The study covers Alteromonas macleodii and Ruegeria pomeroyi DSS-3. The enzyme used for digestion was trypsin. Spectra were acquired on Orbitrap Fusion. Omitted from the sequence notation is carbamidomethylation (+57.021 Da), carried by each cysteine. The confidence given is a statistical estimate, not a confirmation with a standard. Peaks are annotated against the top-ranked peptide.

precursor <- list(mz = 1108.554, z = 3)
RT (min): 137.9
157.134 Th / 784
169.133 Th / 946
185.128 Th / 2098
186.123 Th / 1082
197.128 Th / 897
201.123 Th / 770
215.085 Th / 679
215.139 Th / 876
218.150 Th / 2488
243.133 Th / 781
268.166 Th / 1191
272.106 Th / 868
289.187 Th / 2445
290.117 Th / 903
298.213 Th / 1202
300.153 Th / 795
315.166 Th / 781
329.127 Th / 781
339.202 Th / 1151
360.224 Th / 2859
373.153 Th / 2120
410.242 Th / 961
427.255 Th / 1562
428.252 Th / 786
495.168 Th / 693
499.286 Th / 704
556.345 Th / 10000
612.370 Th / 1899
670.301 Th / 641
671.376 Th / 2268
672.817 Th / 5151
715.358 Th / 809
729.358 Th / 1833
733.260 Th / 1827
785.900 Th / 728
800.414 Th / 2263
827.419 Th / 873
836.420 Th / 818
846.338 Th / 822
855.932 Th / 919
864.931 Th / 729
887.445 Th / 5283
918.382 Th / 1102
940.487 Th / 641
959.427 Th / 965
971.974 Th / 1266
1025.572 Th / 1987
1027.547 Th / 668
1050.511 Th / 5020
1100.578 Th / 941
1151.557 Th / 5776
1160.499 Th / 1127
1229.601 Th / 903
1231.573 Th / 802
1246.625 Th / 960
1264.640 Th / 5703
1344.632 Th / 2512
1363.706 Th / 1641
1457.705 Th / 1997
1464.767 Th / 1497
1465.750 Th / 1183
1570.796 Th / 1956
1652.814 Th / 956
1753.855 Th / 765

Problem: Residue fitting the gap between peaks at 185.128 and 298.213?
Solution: The match is leucine or isoleucine (L/I): gap 113.085, residue mass 113.084.

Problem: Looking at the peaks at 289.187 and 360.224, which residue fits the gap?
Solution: The residue matching the gap of 71.037 is alanine (A), residue mass 71.037.

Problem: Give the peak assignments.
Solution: 157.13 (a2), 169.13 (int. PV-CO), 185.13 (b2), 186.12 (int. GK), 197.13 (int. PV), 201.12 (y2-NH3), 215.14 (int. LT), 218.15 (y2), 243.13 (int. LE), 268.17 (int. PVA), 272.11 (int. ASM-H2O), 289.19 (y3), 290.12 (int. ASM), 298.21 (b3), 300.15 (int. LEG), 315.17 (int. EGK), 329.13 (int. PCA), 339.20 (int. PVAA), 360.22 (y4), 410.24 (int. PVAAA), 427.26 (b4), 428.25 (int. LEGK), 495.17 (int. YSED), 556.35 (y6), 612.37 (b6), 671.38 (y7), 672.82 (b13^2+), 729.36 (b14^2+), 785.90 (b15^2+), 800.41 (y8), 827.42 (b16-H2O^2+), 836.42 (b16^2+), 855.93 (b17-H2O^2+), 864.93 (b17^2+), 887.45 (y9), 940.49 (b9), 971.97 (b19-H2O^2+), 1050.51 (y10), 1151.56 (y11), 1229.60 (b12), 1246.63 (y12-H2O), 1264.64 (y12), 1344.63 (b13), 1363.71 (y13), 1457.71 (b14), 1464.77 (y14), 1570.80 (b15), 1652.81 (y16), 1753.86 (y17)

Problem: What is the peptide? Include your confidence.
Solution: IALEGKPCASMADLLTGMTVLTYSEDPVAAAK - confident, 99%

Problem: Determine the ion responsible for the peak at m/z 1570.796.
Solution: The signal at m/z 1570.796 corresponds to b15, namely the first 15 residues (IALEGKPCASMADLL), charge 1+.

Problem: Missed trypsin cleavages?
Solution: None present.

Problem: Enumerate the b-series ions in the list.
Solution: b2, b3, b4, b6, b9, b12, b13, b14, b15, b16 and b17.

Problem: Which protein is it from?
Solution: Large ribosomal subunit protein uL10 (rplJ, Q5LMQ3, Ruegeria pomeroyi), residues 60 to 91.